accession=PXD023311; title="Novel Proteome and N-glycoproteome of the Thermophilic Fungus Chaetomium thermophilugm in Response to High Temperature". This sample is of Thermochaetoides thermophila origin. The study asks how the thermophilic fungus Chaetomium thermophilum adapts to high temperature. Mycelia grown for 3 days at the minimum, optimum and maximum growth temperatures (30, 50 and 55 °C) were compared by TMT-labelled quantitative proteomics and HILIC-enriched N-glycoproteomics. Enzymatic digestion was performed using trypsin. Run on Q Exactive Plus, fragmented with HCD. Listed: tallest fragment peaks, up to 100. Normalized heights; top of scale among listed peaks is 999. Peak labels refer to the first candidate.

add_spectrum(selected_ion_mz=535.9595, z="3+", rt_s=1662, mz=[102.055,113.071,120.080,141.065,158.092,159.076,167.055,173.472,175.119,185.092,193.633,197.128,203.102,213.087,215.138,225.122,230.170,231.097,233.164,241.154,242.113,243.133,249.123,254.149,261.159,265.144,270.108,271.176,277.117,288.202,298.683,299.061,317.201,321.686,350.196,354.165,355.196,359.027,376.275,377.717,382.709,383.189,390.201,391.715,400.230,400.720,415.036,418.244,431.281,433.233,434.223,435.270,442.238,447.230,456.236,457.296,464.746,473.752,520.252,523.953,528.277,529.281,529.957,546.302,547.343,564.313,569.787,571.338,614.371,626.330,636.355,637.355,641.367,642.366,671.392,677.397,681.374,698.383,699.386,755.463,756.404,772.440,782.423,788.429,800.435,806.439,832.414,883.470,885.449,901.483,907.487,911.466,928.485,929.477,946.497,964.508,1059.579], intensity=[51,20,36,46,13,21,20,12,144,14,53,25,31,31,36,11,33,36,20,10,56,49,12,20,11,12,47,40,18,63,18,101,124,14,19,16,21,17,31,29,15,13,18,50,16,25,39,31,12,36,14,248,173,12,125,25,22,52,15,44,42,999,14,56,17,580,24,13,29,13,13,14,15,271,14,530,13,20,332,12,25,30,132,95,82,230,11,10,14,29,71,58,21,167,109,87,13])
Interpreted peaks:
* 175.12 = y1
* 288.20 = y2
* 435.27 = y3
* 564.31 = y4
* 677.40 = y5
* 806.44 = y6
* 907.49 = y7
* 964.51 = y8
* 317.20 = b1
* 529.28 = b3
* 642.37 = b4
* 699.39 = b5
* 800.44 = b6
* 929.48 = b7
* 158.09 = y1-NH3
* 271.18 = y2-NH3
* 418.24 = y3-NH3
* 546.30 = y4-H2O
* 788.43 = y6-H2O
* 946.50 = y8-H2O
* 473.75 = y8-H2O++
* 1059.58 = y9-H2O
* 681.37 = b5-H2O
* 782.42 = b6-H2O
* 911.47 = b7-H2O
* 614.37 = a4
* 671.39 = a5
* 772.44 = a6
* 901.48 = a7
* 529.96 = prec-H2O+++
* 141.07 = int GT-H2O
* 159.08 = int GT
* 185.09 = int PD-CO
* 203.10 = int TE-CO
* 213.09 = int PD
* 215.14 = int EI-CO
* 225.12 = int EI-H2O
* 231.10 = int TE
* 233.16 = int FI-CO
* 243.13 = int EI
* 249.12 = int EF-CO
* 261.16 = int FI
* 277.12 = int EF
* 383.19 = int PDLG
* 390.20 = int IEF
* 102.06 = immonium E
* 120.08 = immonium F
* 230.17 = cleaved tag
Peptide candidates:
- (+229.16)-SPDLGTEIEFIR 0.99
PTMs: a TMT 6/10/11-plex tag on the N-terminus; Chemical formula: C69[13C]4H117N16[15N]O23; Intensity explained: 78%; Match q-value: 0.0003; Protein's organism: Chaetomium thermophilum; Order not shown by the fragments: P2-D3